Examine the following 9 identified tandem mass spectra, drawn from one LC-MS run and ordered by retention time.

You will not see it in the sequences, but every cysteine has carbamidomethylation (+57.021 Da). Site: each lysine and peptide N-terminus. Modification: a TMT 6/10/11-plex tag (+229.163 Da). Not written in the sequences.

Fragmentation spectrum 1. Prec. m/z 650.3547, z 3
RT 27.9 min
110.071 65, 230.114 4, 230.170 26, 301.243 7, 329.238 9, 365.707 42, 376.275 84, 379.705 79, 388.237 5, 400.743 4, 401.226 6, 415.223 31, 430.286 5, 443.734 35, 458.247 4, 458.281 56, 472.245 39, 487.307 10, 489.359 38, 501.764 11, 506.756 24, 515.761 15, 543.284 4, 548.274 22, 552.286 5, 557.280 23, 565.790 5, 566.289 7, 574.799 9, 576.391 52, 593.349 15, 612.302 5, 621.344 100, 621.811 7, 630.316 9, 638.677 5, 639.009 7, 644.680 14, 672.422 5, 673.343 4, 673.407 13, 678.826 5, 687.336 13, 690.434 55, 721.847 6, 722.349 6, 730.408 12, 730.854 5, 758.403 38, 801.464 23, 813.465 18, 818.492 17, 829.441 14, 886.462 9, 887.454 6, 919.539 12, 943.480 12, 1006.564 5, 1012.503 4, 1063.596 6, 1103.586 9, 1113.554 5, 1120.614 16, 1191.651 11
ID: VEYHAGGSTQNSIK
Match probability: 99%
Competing matches: none in contention
Precursor mass error: +0.1 ppm; Matched intensity: 86%; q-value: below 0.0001; Stretches of unproven order: none
Assigned peaks: 376.275 -> y1+, 489.359 -> y2+, 576.391 -> y3+, 690.434 -> y4+, 818.492 -> y5+, 919.539 -> y6+, 1006.564 -> y7+, 1063.596 -> y8+, 1120.614 -> y9+, 1191.651 -> y10+, 329.238 -> b1+, 458.281 -> b2+, 621.344 -> b3+, 758.403 -> b4+, 379.705 -> b4++, 829.441 -> b5+, 415.223 -> b5++, 886.462 -> b6+, 443.734 -> b6++, 943.480 -> b7+, 472.245 -> b7++, 515.761 -> b8++, 566.289 -> b9++, 630.316 -> b10++, 687.336 -> b11++, 730.854 -> b12++, 672.422 -> y4-H2O+, 673.407 -> y4-NH3+, 801.464 -> y5-NH3+, 400.743 -> y5-H2O++, 1103.586 -> y9-NH3+, 1012.503 -> b8-H2O+, 506.756 -> b8-H2O++, 1113.554 -> b9-H2O+, 557.280 -> b9-H2O++, 678.826 -> b11-NH3++, 721.847 -> b12-H2O++, 301.243 -> a1+, 430.286 -> a2+, 593.349 -> a3+, 730.408 -> a4+, 644.680 -> parent-NH3+++, 230.114 -> TQ internal, 110.071 -> imm. H, 230.170 -> cleaved tag, 722.349 -> b12-H2O++ M+1

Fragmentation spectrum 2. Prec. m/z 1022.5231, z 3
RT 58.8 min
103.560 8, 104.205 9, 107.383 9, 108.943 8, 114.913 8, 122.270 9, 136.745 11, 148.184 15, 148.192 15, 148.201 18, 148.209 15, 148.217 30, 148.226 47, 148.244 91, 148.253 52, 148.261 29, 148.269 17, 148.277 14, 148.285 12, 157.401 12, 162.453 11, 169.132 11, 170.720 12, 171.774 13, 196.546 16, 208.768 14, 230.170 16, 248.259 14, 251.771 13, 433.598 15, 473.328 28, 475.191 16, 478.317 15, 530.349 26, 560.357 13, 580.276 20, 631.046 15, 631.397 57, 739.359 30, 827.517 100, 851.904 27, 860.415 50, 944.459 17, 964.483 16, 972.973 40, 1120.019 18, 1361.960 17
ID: REQGYTPSGTGNQNPAGMYPVTGPK
Match probability: 90%
Competing matches: none in contention
Precursor mass error: +1.1 ppm; Matched intensity: 39%; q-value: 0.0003; Stretches of unproven order: R1-N12, Q13-N14, P15-A16, M18-Y19, P20-V21, P24-K25
Assigned peaks: 473.328 -> y2+, 530.349 -> y3+, 631.397 -> y4+, 827.517 -> y6+, 739.359 -> b12++, 860.415 -> b14++, 944.459 -> b16++, 972.973 -> b17++, 1120.019 -> b19++, 851.904 -> b14-NH3++, 230.170 -> cleaved tag

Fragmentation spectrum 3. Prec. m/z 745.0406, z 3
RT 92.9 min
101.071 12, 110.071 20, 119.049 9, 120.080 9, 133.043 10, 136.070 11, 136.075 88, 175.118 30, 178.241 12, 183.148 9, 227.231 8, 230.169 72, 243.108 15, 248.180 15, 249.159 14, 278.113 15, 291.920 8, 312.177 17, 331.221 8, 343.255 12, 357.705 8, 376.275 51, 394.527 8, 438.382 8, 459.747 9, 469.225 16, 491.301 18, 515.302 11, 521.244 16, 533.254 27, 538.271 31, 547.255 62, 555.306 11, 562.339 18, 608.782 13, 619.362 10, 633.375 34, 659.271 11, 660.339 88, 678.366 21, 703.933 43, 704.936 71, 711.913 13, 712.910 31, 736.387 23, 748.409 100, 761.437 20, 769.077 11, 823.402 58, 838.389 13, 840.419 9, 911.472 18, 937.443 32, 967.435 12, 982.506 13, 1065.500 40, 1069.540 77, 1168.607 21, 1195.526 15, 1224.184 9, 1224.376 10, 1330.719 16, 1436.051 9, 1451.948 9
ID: SDDIYNQVSAYPLPEHR
Match probability: 99%
Competing matches: none in contention
Precursor mass error: -0.6 ppm; Matched intensity: 54%; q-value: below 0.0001; Stretches of unproven order: S1-D3, P12-L13, P14-E15
Assigned peaks: 175.118 -> y1+, 312.177 -> y2+, 538.271 -> y4+, 748.409 -> y6+, 911.472 -> y7+, 982.506 -> y8+, 1069.540 -> y9+, 1168.607 -> y10+, 547.255 -> b3+, 660.339 -> b4+, 823.402 -> b5+, 937.443 -> b6+, 1065.500 -> b7+, 521.244 -> y4-NH3+, 243.108 -> NQ internal, 278.113 -> YN internal, 101.071 -> imm. Q, 110.071 -> imm. H, 136.075 -> imm. Y, 230.169 -> cleaved tag

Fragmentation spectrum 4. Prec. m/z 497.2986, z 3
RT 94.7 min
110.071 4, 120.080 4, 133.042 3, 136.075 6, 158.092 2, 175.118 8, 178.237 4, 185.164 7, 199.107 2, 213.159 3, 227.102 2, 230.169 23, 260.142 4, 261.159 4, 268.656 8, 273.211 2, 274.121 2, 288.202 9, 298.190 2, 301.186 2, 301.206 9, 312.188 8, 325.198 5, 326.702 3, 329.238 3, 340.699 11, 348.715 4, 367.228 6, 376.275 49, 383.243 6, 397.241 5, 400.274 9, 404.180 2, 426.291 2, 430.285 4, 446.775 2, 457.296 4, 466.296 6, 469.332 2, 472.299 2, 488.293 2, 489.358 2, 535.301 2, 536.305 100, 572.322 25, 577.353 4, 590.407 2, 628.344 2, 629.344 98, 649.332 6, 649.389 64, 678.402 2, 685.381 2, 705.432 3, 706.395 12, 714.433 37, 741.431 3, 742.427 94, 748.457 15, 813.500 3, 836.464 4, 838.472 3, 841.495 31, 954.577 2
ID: AVGDGIVLCK
Match probability: 99%
Competing matches: none in contention
Precursor mass error: -0.0 ppm; Matched intensity: 78%; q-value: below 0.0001; Stretches of unproven order: none
Assigned peaks: 376.275 -> y1+, 536.305 -> y2+, 268.656 -> y2++, 649.389 -> y3+, 325.198 -> y3++, 748.457 -> y4+, 301.206 -> b1+, 400.274 -> b2+, 457.296 -> b3+, 572.322 -> b4+, 629.344 -> b5+, 742.427 -> b6+, 841.495 -> b7+, 954.577 -> b8+, 260.142 -> y2-NH3++, 273.211 -> a1+, 714.433 -> a6+, 813.500 -> a7+, 185.164 -> IV-CO internal, 213.159 -> IV internal, 274.121 -> LC internal, 133.042 -> imm. C(cam), 230.169 -> cleaved tag

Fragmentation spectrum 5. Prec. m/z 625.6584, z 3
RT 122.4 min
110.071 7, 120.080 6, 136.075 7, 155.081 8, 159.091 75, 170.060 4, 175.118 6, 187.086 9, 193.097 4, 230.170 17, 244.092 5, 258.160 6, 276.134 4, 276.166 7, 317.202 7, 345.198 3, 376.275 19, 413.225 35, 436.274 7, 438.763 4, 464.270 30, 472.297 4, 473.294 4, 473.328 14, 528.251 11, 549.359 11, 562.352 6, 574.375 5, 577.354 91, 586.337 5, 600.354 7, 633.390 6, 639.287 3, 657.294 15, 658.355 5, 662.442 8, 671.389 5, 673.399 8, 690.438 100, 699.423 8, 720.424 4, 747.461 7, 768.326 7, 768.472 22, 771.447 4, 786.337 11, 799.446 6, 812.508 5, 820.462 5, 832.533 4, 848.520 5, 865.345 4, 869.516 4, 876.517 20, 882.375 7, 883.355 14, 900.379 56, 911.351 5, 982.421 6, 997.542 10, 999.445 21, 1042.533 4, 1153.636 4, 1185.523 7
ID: SFLIWVNEEDHTR
Match probability: 99%
Competing matches: none in contention
Precursor mass error: +0.4 ppm; Matched intensity: 72%; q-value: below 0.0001; Stretches of unproven order: none
Assigned peaks: 175.118 -> y1+, 276.166 -> y2+, 413.225 -> y3+, 528.251 -> y4+, 657.294 -> y5+, 786.337 -> y6+, 900.379 -> y7+, 999.445 -> y8+, 1185.523 -> y9+, 317.202 -> b1+, 464.270 -> b2+, 577.354 -> b3+, 690.438 -> b4+, 876.517 -> b5+, 639.287 -> y5-H2O+, 768.326 -> y6-H2O+, 882.375 -> y7-H2O+, 883.355 -> y7-NH3+, 982.421 -> y8-NH3+, 436.274 -> a2+, 549.359 -> a3+, 662.442 -> a4+, 848.520 -> a5+, 244.092 -> NE internal, 110.071 -> imm. H, 120.080 -> imm. F, 159.091 -> imm. W, 230.170 -> cleaved tag

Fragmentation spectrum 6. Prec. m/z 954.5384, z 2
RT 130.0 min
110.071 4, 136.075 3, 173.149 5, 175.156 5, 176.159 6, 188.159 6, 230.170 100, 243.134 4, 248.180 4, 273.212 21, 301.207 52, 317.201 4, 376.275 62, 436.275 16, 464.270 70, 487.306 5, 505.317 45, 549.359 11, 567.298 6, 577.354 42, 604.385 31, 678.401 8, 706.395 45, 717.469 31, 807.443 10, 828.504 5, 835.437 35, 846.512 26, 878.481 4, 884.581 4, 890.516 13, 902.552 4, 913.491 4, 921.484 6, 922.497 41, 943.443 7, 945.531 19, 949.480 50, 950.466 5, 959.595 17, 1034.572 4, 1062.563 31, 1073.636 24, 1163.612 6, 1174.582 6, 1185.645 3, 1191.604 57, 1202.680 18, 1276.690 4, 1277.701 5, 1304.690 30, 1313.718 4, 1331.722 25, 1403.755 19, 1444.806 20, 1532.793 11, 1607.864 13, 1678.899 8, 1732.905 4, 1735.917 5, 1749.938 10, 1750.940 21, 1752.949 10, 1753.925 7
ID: AYIEENLELVEK
Match probability: 99%
Competing matches: none in contention
Precursor mass error: -1.8 ppm; Matched intensity: 84%; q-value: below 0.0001; Stretches of unproven order: none
Assigned peaks: 376.275 -> y1+, 505.317 -> y2+, 604.385 -> y3+, 717.469 -> y4+, 846.512 -> y5+, 959.595 -> y6+, 1073.636 -> y7+, 1202.680 -> y8+, 1331.722 -> y9+, 1444.806 -> y10+, 1607.864 -> y11+, 301.207 -> b1+, 464.270 -> b2+, 577.354 -> b3+, 706.395 -> b4+, 835.437 -> b5+, 949.480 -> b6+, 1062.563 -> b7+, 1191.604 -> b8+, 1304.690 -> b9+, 1403.755 -> b10+, 1532.793 -> b11+, 487.306 -> y2-H2O+, 828.504 -> y5-H2O+, 1185.645 -> y8-NH3+, 1313.718 -> y9-H2O+, 1174.582 -> b8-NH3+, 273.212 -> a1+, 436.275 -> a2+, 549.359 -> a3+, 678.401 -> a4+, 807.443 -> a5+, 921.484 -> a6+, 1034.572 -> a7+, 1163.612 -> a8+, 1276.690 -> a9+, 945.531 -> parent-H2O++, 243.134 -> IE internal, 136.075 -> imm. Y, 230.170 -> cleaved tag, 1277.701 -> a9+ M+1

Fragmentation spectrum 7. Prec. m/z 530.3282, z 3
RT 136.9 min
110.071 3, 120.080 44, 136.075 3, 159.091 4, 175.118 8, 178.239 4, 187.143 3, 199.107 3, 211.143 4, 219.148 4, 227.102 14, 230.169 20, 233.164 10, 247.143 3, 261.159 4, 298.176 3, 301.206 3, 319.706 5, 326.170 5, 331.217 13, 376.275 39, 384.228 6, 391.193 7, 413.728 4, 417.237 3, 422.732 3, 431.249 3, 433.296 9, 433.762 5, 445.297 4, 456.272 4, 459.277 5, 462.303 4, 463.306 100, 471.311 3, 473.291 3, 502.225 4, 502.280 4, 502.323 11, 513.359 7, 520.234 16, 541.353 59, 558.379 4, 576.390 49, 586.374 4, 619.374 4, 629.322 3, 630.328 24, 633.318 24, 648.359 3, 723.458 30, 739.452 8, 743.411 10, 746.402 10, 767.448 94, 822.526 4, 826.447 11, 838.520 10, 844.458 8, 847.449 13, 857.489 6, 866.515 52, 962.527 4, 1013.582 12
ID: TPLPEVFLSK
Match probability: 99%
Competing matches: none in contention
Precursor mass error: -0.9 ppm; Matched intensity: 70%; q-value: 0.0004; Stretches of unproven order: P2-L3, P4-E5
Assigned peaks: 376.275 -> y1+, 463.306 -> y2+, 576.390 -> y3+, 723.458 -> y4+, 822.526 -> y5+, 331.217 -> b1+, 541.353 -> b3+, 767.448 -> b5+, 866.515 -> b6+, 1013.582 -> b7+, 445.297 -> y2-H2O+, 558.379 -> y3-H2O+, 513.359 -> a3+, 739.452 -> a5+, 838.520 -> a6+, 199.107 -> PE-CO internal, 211.143 -> PL internal, 219.148 -> VF-CO internal, 227.102 -> PE internal, 233.164 -> FL-CO internal, 247.143 -> VF internal, 261.159 -> FL internal, 326.170 -> PEV internal, 120.080 -> imm. F, 230.169 -> cleaved tag

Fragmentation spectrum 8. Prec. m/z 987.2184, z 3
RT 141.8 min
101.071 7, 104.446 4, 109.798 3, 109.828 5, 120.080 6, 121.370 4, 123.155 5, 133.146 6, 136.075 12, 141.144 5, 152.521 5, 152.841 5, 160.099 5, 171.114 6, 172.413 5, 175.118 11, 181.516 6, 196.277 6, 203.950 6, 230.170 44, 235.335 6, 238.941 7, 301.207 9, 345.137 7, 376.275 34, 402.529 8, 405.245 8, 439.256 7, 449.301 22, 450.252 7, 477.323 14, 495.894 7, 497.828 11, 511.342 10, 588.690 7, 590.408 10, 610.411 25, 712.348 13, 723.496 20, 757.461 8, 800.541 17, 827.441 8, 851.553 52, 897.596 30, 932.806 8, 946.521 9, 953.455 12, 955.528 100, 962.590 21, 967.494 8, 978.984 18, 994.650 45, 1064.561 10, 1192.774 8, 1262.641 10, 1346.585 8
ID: APLVLQPEQNASEEETPPPLLTK
Match probability: 99%
Competing matches: none in contention
Precursor mass error: +0.5 ppm; Matched intensity: 46%; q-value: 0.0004; Stretches of unproven order: P2-L3, P7-T16, P19-L20
Assigned peaks: 376.275 -> y1+, 477.323 -> y2+, 590.408 -> y3+, 800.541 -> y5+, 897.596 -> y6+, 449.301 -> y6++, 994.650 -> y7+, 497.828 -> y7++, 301.207 -> b1+, 511.342 -> b3+, 610.411 -> b4+, 723.496 -> b5+, 851.553 -> b6+, 101.071 -> imm. Q, 230.170 -> cleaved tag

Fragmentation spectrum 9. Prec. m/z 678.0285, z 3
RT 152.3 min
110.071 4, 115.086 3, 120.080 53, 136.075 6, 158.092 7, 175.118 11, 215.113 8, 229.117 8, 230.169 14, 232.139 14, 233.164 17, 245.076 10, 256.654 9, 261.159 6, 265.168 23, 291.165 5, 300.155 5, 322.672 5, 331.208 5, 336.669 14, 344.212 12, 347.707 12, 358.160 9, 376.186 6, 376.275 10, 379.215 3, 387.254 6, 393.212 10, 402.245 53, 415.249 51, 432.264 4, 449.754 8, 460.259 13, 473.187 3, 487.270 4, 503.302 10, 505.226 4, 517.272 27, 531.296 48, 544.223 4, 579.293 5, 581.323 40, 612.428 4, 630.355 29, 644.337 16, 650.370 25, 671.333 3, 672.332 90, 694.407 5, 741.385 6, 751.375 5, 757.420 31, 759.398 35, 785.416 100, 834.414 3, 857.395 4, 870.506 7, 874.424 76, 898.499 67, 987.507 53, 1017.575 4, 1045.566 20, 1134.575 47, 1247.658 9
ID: NAPCILFIDEIDAVGR
Match probability: 99%
Competing matches: none in contention
Precursor mass error: -1.2 ppm; Matched intensity: 76%; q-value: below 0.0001; Stretches of unproven order: P3-C4
Assigned peaks: 175.118 -> y1+, 232.139 -> y2+, 331.208 -> y3+, 402.245 -> y4+, 517.272 -> y5+, 630.355 -> y6+, 759.398 -> y7+, 874.424 -> y8+, 987.507 -> y9+, 1134.575 -> y10+, 1247.658 -> y11+, 344.212 -> b1+, 415.249 -> b2+, 672.332 -> b4+, 785.416 -> b5+, 898.499 -> b6+, 1045.566 -> b7+, 158.092 -> y1-NH3+, 215.113 -> y2-NH3+, 741.385 -> y7-H2O+, 857.395 -> y8-NH3+, 387.254 -> a2+, 644.337 -> a4+, 757.420 -> a5+, 870.506 -> a6+, 1017.575 -> a7+, 229.117 -> ID internal, 233.164 -> LF-CO internal, 245.076 -> DE internal, 261.159 -> LF internal, 300.155 -> IDA internal, 358.160 -> IDE internal, 376.186 -> FID internal, 473.187 -> DEID internal, 505.226 -> FIDE internal, 120.080 -> imm. F, 230.169 -> cleaved tag

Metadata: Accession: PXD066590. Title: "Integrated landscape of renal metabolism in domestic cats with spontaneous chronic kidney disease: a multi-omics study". This one is from Felis catus. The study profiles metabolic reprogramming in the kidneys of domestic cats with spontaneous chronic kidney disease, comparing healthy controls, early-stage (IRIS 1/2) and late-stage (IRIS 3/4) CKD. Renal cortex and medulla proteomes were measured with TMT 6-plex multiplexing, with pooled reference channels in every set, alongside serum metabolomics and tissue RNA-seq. The sample: material: kidney cortex. The enzyme used for digestion was trypsin. The peptides were measured on Orbitrap Fusion Lumos.